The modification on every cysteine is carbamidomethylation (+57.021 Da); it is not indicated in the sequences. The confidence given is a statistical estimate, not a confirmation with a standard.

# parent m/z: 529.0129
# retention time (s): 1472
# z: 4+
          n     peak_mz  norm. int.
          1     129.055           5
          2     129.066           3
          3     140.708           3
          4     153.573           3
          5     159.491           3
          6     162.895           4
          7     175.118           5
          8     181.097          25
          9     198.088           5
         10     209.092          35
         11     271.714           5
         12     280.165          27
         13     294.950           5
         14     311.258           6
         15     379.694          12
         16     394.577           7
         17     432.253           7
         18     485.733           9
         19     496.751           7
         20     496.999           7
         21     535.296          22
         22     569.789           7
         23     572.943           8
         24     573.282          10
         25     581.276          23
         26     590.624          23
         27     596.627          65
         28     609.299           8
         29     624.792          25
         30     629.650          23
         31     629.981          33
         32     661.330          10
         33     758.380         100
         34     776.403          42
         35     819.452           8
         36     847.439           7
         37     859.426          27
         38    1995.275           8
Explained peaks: {"int GA": 129.066, "y1": 175.118, "b2-H2O": 209.092, "y6 2+": 379.694, "y3": 432.253, "y8-NH3 2+": 485.733, "y19 4+": 496.751, "y19 4+ isotope": 496.999, "b5-H2O": 535.296, "y16 3+": 572.943, "y16 3+ isotope": 573.282, "y10 2+": 581.276, "y17 3+": 596.627, "y11 2+": 624.792, "y18 3+": 629.650, "y18 3+ isotope": 629.981, "y5": 661.330, "y6": 758.380, "b8-H2O": 776.403, "b9-H2O": 847.439, "y7": 859.426}
Best match: EPVARPSGASSSQTPNDKER 99%
Modifications: none
Explained intensity: 76%
Cleavages seen: 11 of 19
Protein match: tRNA-uridine aminocarboxypropyltransferase 2 (DTWD2, Q8NBA8)
Species: Homo sapiens
Measured neutral mass: 2112.022 Da
Residues the ladder does not order: R5-A9, S11-Q13, N16-D17, K18-E19

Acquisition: The biological source of the sample is Homo sapiens. Tandem mass spectra were obtained by HCD.